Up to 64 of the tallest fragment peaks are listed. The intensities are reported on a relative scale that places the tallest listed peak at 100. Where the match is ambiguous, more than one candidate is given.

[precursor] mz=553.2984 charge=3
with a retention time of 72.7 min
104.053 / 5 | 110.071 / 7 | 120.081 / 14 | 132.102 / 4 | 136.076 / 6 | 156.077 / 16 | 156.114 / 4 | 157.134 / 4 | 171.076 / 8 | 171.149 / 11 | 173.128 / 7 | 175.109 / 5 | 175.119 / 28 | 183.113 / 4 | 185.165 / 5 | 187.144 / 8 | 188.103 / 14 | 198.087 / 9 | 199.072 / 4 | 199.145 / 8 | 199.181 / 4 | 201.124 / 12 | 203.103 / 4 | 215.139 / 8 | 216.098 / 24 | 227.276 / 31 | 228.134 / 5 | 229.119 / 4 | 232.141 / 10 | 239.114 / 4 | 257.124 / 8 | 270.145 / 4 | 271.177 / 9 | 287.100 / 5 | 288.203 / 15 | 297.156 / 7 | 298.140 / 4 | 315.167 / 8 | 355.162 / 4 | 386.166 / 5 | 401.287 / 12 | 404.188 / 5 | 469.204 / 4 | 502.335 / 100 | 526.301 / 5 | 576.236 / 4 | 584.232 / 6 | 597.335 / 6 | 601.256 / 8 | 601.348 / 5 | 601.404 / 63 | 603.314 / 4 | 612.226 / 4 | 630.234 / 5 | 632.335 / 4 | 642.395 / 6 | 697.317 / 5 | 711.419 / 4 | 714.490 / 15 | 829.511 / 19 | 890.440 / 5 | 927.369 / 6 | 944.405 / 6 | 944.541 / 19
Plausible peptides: {"NTVGDNLDDLVTILR": "confident"}
Mods: none; Theoretical neutral mass: 1656.8683 Da; Error: +3.1 ppm; Matched intensity: 67%; Observed mass: 1656.873 Da; Residues the ladder does not order: N1-T2, G4-N6
What each peak is:
m/z 173.128: internal TV-CO
m/z 175.119: y1
m/z 183.113: internal TV-H2O
m/z 187.144: internal TI-CO
m/z 188.103: a2
m/z 198.087: b2-H2O
m/z 199.072: b2-NH3
m/z 201.124: internal TV
m/z 215.139: internal TI
m/z 216.098: b2
m/z 228.134: internal NL
m/z 229.119: internal LD
m/z 271.177: y2-NH3
m/z 287.100: internal GDN
m/z 288.203: y2
m/z 297.156: b3-H2O
m/z 298.140: b3-NH3
m/z 315.167: b3
m/z 355.162: b4-NH3
m/z 386.166: internal VGDN
m/z 401.287: y3
m/z 469.204: b5-H2O
m/z 502.335: y4
m/z 584.232: b6-NH3
m/z 601.256: b6
m/z 601.404: y5
m/z 697.317: b7-NH3
m/z 714.490: y6
m/z 829.511: y7
m/z 927.369: b9-NH3
m/z 944.405: b9
m/z 944.541: y8

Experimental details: The proteins underwent trypsin digestion. Dissociation method: HCD.